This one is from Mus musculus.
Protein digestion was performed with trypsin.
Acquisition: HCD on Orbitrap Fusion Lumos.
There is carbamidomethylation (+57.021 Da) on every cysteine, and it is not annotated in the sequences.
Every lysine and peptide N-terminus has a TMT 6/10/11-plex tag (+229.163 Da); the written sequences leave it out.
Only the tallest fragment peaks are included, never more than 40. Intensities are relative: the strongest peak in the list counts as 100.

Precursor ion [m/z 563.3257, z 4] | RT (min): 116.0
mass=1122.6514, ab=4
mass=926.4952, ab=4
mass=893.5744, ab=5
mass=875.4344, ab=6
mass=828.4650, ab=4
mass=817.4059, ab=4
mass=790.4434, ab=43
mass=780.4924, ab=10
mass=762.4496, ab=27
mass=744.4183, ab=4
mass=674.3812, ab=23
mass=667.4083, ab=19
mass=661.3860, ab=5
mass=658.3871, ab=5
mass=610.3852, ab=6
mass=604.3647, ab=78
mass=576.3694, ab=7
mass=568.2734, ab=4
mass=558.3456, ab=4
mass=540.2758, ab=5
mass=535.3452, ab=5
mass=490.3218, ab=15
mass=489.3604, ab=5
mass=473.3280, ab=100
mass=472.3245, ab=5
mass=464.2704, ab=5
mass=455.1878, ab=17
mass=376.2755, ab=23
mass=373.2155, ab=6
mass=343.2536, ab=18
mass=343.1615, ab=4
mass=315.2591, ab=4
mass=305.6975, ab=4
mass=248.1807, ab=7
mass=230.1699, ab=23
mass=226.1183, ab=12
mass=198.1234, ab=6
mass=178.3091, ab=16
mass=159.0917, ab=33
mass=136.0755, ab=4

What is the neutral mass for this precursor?
Evaluating 4 × (m/z − 1.00728) gives 2249.274 Da.

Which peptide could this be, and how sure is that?
LFNWIPQNDLLGHPK - 99%

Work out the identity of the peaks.
| m/z | ion |
|---|---|
| 376.2755 | y1+ |
| 473.3280 | y2+ |
| 610.3852 | y3+ |
| 305.6975 | y3++ |
| 667.4083 | y4+ |
| 780.4924 | y5+ |
| 893.5744 | y6+ |
| 1122.6514 | y8+ |
| 674.3812 | y10++ |
| 343.2536 | b1+ |
| 490.3218 | b2+ |
| 604.3647 | b3+ |
| 790.4434 | b4+ |
| 315.2591 | a1+ |
| 576.3694 | a3+ |
| 762.4496 | a4+ |
| 198.1234 | internal-PQ-CO |
| 226.1183 | internal-PQ |
| 343.1615 | internal-NDL |
| 455.1878 | internal-PQND |
| 568.2734 | internal-PQNDL |
| 159.0917 | imm(W) |
| 230.1699 | intact tag |